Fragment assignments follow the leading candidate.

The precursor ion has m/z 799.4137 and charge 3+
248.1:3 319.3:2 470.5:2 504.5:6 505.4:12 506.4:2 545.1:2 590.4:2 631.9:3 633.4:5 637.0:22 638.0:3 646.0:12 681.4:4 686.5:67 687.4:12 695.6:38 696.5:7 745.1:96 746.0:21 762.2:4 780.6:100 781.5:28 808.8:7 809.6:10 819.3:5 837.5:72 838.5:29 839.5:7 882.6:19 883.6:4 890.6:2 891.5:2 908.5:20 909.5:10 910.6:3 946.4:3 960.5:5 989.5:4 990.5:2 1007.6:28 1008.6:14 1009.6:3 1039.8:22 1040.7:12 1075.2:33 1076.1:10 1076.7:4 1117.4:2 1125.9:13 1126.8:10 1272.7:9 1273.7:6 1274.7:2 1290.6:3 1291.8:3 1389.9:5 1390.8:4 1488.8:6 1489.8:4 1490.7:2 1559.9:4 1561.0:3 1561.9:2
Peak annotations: 248.1 y2 +TK; 319.3 y3 +A; 505.4 y4 +W; 633.4 y5 +Q; 837.5 y7 +GF; 908.5 y8 +A; 1007.6 y9 +V; 504.5 y9^2; 960.5 b8; 1290.6 b11 +KDS; 1389.9 b12 +V; 695.6 b12^2; 1488.8 b13 +V; 745.1 b13^2; 1559.9 b14 +A; 808.8 b15^2 +G; 882.6 b16^2 +F; 1039.8 b18^2 +QW; 1075.2 b19^2 +A; 1125.9 b20^2 +T; 989.5 y9-18; 1272.7 b11-18; 637.0 b11-18^2; 686.5 b12-18^2; 646.0 b11^2 or y12-18^2; 780.6 b14^2 or y6; 506.4 y4 13C; 838.5 y7 13C; 909.5 y8 13C; 1008.6 y9 13C; 1291.8 b11 13C; 1390.8 b12 13C; 1489.8 b13 13C; 1561.0 b14 13C
Interpretation: [Carbamyl]-GVQYLNEIKDSVVAGFQWATK
ID confidence: 0.60
Also possible: GVQYLNEIK[Carbamyl]DSVVAGFQWATK - 0.10; other - 0.30
The site of the modification is ambiguous.

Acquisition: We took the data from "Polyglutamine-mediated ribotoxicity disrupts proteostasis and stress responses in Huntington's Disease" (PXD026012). Organisms in this study: Homo sapiens and Mus musculus. Sample details: method: CID, ion trap MS/MS peak list (MaxQuant). Digestion was done with trypsin. Fragment m/z values are accurate only to about 0.5.